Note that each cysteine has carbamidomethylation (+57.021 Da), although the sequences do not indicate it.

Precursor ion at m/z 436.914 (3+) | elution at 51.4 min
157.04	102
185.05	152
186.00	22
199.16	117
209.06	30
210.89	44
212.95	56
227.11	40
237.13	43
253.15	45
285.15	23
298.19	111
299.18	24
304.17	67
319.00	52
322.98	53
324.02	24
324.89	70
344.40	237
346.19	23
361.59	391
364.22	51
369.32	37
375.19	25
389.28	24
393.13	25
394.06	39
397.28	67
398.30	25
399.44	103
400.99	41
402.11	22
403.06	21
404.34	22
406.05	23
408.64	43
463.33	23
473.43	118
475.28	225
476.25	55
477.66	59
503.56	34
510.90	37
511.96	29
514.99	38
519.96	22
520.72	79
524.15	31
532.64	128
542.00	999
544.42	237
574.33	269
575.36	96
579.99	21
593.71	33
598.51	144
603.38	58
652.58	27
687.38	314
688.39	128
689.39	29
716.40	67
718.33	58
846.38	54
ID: IIHVKDALDRE (firm, 99%)
PTMs: none
Matched intensity: 39%
Cleavages seen: 7 of 10
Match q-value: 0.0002
Peak identities: {"y(9) 2+": 542.00, "y(9) 3+": 361.59, "y(10) 2+": 598.51, "y(8) 2+": 473.43, "a(2)": 199.16, "y(10) 3+": 399.44, "y(2)": 304.17, "y(5)": 603.38, "y(6)": 718.33, "y(7)": 846.38, "b(3)": 364.22, "b(2)": 227.11, "b(4)": 463.33}

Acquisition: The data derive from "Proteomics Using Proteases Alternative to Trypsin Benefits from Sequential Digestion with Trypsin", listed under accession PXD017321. Taxonomy: Schizosaccharomyces pombe OY26. Experimental condition: strain: oy26; material: whole cell lysate; extract: in-gel digest with GluC. enzyme=Glu-C. Peptides were fragmented with CID and the spectra were recorded on LTQ Orbitrap Elite. Fragment tolerance: 0.5 m/z.